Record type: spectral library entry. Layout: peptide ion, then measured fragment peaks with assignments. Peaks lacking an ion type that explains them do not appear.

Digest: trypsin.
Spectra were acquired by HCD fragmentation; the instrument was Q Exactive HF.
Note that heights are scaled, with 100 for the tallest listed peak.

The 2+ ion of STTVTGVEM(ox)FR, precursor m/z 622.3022
[120.081:11] (imm. F)
[158.093:4] (y1-NH3)
[161.093:13] (a2)
[171.077:21] (b2-H2O)
[175.120:19] (y1)
[189.087:14] (b2)
[258.147:9] (int VTG)
[272.125:84] (b3-H2O)
[284.161:4] (int TTV-H2O)
[290.136:10] (b3)
[302.170:7] (int TTV)
[322.188:4] (y2)
[361.208:3] (a4)
[371.193:17] (b4-H2O)
[389.205:3] (b4)
[405.224:6] (y3-CH4SO)
[428.208:4] (y7++)
[469.230:6] (y3)
[472.246:3] (b5-H2O)
[490.249:3] (b5)
[519.257:9] (y9-H2O++)
[534.269:11] (y4-CH4SO)
[598.267:20] (y4)
[633.340:7] (y5-CH4SO)
[690.357:51] (y6-CH4SO)
[697.335:10] (y5)
[754.355:54] (y6)
[791.404:100] (y7-CH4SO)
[855.403:98] (y7)
[890.472:21] (y8-CH4SO)
[954.472:17] (y8)
[991.523:17] (y9-CH4SO)
[1055.516:14] (y9)
Posterior probability: 0.99